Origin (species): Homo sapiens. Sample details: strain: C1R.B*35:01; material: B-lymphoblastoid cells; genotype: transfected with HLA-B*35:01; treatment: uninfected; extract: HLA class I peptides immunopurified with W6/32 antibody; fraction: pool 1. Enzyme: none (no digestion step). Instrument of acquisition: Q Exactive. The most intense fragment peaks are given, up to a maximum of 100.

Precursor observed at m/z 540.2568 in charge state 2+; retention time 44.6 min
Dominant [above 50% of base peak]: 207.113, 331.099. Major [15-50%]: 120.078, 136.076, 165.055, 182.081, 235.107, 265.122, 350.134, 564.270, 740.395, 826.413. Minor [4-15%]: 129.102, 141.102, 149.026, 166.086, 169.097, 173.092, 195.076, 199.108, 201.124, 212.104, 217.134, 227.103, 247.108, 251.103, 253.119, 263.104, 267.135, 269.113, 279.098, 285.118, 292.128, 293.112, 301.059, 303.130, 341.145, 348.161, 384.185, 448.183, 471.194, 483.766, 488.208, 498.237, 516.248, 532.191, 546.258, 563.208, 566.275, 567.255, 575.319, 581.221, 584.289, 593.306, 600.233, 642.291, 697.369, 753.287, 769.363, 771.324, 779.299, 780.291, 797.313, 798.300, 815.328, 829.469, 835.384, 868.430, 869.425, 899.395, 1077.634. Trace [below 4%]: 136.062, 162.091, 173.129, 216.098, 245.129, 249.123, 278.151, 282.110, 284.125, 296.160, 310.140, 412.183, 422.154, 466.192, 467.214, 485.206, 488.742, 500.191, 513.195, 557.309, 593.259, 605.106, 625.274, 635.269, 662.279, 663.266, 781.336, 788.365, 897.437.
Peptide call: APPSYPPTSY - 0.99
Mass error: +1.8 ppm
Cleavages seen: 5 of 9
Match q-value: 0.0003
Species: Homo sapiens
Observed mass: 1078.499 Da
Peaks accounted for: 182.081 y1; 269.113 y2; 467.214 y4; 564.270 y5; 169.097 b2; 516.248 b5; 251.103 y2-H2O; 546.258 y5-H2O; 498.237 b5-H2O; 141.102 a2; 136.076 immonium Y